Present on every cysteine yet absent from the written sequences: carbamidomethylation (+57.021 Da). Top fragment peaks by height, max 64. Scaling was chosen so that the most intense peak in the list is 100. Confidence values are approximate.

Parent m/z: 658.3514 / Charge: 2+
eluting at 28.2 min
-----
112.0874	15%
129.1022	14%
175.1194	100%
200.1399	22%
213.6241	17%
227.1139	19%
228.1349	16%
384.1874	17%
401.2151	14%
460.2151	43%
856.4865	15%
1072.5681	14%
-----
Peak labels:
mz,ion
175.1194,y1 +R
401.2151,y3 +PE
856.4865,y7
1072.5681,y9 +TD
460.2151,b4
384.1874,y3-17
227.1139,b2-17
112.0874,imm(R-17)
Sequence: SRTDLQTLPER (good)
Mods: none | Theoretical neutral mass: 1314.6892 Da | Precursor error: -0.7 ppm | Precursor neutral mass: 1314.688 Da | Residues the ladder does not order: S1-R2, T3-D4, L5-L8, P9-E10

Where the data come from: The sample was obtained from Microbacterium sp. LEw-1055. Sample conditions: strain: Viu22. Digestion protease: trypsin. The experiment used Q Exactive HF as its mass spectrometer.